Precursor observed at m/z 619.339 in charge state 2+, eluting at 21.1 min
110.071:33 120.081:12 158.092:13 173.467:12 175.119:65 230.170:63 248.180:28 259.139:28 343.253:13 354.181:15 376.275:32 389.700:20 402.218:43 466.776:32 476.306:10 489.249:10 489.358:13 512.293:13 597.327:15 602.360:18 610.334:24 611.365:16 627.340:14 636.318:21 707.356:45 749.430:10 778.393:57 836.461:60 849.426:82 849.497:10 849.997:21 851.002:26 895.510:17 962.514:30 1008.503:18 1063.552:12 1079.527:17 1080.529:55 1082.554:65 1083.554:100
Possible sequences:
1) (tmt)-GDSFAAALTR (secure, 99%)
Modifications: a TMT 6/10/11-plex tag on the N-terminus | Calculated monoisotopic mass: 1236.6665 Da | Source protein: Putative mitochondrial carrier protein (CTHT_0008520, G0S028) | Taxon: Chaetomium thermophilum
Ion assignments: y1+ = 175.12; y6+ = 602.36; y7+ = 749.43; y8+ = 836.46; b2+ = 402.22; b3+ = 489.25; b4+ = 636.32; b5+ = 707.36; b6+ = 778.39; b7+ = 849.43; b8+ = 962.51; b9+ = 1063.55; y1-NH3+ = 158.09; y2-NH3+ = 259.14; precursor-H2O++ = 610.33; immonium F = 120.08; cleaved tag = 230.17

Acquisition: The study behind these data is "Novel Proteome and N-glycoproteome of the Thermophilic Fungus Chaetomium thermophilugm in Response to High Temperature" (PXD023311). Source organism: Thermochaetoides thermophila. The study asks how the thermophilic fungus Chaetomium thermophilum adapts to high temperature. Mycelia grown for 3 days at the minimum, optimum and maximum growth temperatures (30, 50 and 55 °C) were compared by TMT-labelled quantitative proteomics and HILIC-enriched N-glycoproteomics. Sample details: strain: CGMCC 3.17990; material: mycelium; medium: CCM medium; time: 3 days growth; temperature: 30, 50 and 55 °C mixed in one TMT set; fraction: 10. The enzyme used for digestion was trypsin. MS instrument: Q Exactive Plus | fragmentation: HCD.